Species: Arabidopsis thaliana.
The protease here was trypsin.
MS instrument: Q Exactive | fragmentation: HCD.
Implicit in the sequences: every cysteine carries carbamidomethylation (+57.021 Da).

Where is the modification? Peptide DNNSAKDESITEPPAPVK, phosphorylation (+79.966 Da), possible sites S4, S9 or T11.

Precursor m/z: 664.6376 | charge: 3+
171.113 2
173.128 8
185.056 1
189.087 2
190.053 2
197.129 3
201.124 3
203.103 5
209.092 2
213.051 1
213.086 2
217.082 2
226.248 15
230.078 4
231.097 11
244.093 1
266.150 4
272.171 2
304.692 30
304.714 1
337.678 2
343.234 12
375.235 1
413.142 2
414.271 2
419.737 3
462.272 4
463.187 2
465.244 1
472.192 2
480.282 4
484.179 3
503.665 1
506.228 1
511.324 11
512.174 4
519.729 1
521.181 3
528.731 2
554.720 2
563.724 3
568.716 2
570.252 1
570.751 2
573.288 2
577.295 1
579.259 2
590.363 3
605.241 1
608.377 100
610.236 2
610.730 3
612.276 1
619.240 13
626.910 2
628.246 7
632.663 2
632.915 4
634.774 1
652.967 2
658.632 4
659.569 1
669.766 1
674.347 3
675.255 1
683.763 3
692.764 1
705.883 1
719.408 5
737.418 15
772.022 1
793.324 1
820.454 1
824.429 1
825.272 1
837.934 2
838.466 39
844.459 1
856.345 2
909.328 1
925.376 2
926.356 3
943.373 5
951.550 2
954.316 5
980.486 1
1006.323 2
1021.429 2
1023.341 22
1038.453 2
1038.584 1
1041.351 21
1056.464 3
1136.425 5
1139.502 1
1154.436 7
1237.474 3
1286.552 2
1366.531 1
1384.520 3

Supporting ion data: b7 at 825.272, b8 at 954.316 and y10 at 1038.584. Fit: S4, not S9. The site that agrees with y8 at 838.466, b9 at 1041.351 and b10 at 1154.436 is S4 and not T11. The peptide is DNNS(ph)AKDESITEPPAPVK; the site is S4.

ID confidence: 99%
Peak identities:
mz,ion
608.38,y6
838.47,y8
304.69,y6++
1023.34,b9-H2O
1041.35,b9
737.42,y7
619.24,b11-H2O++
343.23,y3
511.32,y5
231.10,internal TE
173.13,internal SI-CO
628.25,b11++
1154.44,b10
203.10,internal TE-CO
954.32,b8
719.41,y7-H2O
943.37,b9-H3PO4
1136.43,b10-H2O
512.17,b9-H2O++
266.15,internal PPA
658.63,p-H2O+++
462.27,internal PPAPV
230.08,b2
1384.52,b12
201.12,internal SI
484.18,b5-H3PO4
419.74,y8++
521.18,b9++
1237.47,b11-H2O
683.76,b12-H2O++
1056.46,b10-H3PO4
197.13,internal PV
579.26,b11-H3PO4++
951.55,y9
414.27,y4
413.14,b7++
568.72,b10-H2O++
1286.55,b12-H3PO4
213.09,internal TE-H2O
856.35,b8-H3PO4
217.08,internal ES
472.19,b9-H3PO4++
189.09,internal ES-CO
528.73,b10-H3PO4++
820.45,y8-H2O
825.27,b7
692.76,b12++
1038.58,y10
612.28,b6-H3PO4
705.88,y13++
213.05,b2-NH3